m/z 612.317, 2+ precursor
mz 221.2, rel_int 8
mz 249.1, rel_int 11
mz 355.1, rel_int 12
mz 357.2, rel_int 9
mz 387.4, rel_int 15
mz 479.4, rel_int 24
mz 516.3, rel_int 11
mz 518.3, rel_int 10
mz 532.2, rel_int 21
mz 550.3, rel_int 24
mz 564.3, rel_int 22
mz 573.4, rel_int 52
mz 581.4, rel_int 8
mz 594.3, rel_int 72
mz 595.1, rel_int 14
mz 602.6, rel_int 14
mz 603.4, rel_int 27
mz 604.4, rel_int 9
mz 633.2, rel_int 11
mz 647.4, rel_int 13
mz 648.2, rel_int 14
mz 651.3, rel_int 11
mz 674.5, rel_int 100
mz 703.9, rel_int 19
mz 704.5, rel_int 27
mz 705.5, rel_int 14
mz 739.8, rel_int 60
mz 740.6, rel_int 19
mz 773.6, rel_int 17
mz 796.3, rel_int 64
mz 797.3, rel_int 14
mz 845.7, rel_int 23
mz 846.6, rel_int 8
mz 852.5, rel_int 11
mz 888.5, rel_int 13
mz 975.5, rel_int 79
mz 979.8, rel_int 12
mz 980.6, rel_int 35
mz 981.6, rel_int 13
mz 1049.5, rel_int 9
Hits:
1. FTSDVTGEVIR (0.99)
Mods: none
Elemental formula: C53H86N14O19
Explained intensity: 42%
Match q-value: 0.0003
Precursor neutral mass: 1222.619 Da
Order not shown by the fragments: F1-T2, V9-I10
Assigned peaks:
387.4 y3 +VIR
516.3 y4 +E
573.4 y5 +G
674.5 y6 +T
773.6 y7 +V
888.5 y8 +D
975.5 y9 +S
249.1 b2 +FT
550.3 b5 +SDV
651.3 b6 +T
1049.5 b10
532.2 b5-H2O
221.2 a2
603.4 parent-H2O 2+

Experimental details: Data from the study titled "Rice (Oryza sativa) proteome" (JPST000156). Taxon: Oryza sativa. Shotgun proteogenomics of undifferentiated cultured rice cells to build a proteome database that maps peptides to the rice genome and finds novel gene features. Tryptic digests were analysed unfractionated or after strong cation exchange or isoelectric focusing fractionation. Sample details: material: undifferentiated cultured cells; extract: tryptic digest. Enzyme: trypsin. Instrument for these spectra: LTQ Orbitrap. Fragment m/z values are accurate only to about 0.5.